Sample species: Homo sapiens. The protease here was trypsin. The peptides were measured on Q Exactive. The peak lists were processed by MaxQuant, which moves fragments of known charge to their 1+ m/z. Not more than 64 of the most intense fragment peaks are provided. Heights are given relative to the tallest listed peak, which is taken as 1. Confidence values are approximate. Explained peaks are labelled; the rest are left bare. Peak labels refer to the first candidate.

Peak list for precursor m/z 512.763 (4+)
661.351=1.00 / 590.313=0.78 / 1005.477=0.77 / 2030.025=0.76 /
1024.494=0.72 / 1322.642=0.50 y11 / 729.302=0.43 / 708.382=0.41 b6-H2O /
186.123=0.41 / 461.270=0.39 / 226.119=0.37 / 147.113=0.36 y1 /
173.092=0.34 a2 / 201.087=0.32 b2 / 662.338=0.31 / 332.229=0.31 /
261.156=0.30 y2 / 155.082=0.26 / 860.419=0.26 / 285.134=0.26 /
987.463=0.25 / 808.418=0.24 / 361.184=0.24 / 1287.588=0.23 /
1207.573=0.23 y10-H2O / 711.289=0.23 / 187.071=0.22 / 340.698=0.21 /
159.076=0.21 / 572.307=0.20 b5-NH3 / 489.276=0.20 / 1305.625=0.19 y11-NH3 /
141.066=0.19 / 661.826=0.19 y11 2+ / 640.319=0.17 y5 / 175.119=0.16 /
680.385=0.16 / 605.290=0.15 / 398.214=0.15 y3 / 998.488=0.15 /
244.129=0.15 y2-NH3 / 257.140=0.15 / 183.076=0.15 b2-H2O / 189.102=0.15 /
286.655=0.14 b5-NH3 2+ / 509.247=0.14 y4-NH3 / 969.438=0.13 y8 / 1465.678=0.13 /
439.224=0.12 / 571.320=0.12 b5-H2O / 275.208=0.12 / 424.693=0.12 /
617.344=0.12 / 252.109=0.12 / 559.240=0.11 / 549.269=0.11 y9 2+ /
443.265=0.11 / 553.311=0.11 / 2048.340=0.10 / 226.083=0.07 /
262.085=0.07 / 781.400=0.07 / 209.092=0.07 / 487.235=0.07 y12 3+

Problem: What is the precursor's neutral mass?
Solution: Using (m/z − 1.00728) × 4, the mass is 2047.023 Da.

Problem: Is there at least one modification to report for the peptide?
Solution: No, there is none to report.

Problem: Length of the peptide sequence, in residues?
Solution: Residues: 17.

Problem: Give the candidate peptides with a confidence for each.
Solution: EALKFHPQKEAENQHNK
Probability correct: 99%
Lower-ranked matches: -

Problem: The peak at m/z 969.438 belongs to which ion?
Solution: The annotation at m/z 969.438 is y8, which stands for the last 8 residues (EAENQHNK), charge 1+.

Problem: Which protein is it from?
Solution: Beta-1,4-glucuronyltransferase 1 (B4GAT1, O43505), residues 378 to 394.